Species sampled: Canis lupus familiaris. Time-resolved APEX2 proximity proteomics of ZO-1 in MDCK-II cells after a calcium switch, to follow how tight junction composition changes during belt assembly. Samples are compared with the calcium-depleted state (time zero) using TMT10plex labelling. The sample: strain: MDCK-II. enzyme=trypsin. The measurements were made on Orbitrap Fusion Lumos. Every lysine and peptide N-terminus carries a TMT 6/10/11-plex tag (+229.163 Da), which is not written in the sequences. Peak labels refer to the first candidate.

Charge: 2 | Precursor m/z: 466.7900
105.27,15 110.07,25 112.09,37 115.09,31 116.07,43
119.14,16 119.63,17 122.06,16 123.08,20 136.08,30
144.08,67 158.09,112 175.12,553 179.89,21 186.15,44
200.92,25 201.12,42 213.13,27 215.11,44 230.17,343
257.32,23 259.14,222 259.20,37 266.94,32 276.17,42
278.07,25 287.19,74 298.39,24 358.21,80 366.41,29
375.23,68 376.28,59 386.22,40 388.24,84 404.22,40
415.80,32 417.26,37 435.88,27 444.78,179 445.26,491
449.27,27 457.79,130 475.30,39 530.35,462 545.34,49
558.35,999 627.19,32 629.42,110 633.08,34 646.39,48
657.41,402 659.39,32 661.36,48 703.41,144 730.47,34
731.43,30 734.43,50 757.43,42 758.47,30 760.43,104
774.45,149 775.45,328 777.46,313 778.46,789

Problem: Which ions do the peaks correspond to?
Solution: 175.12: y1+ +R, 276.17: y2+ +T, 375.23: y3+ +V, 545.34: y5+ +GI, 646.39: y6+ +T, 287.19: b1+ +G, 388.24: b2+ +T, 445.26: b3+ +G, 558.35: b4+ +I, 657.41: b5+ +V, 158.09: y1-NH3+, 259.14: y2-NH3+, 358.21: y3-NH3+, 259.20: a1+, 417.26: a3+, 530.35: a4+, 629.42: a5+, 457.79: parent-H2O++, 201.12: VT internal, 112.09: imm R-NH3, 230.17: whole tag

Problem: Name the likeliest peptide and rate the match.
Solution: GTGIVTR
Assignment confidence: 0.95
Close rivals: nothing close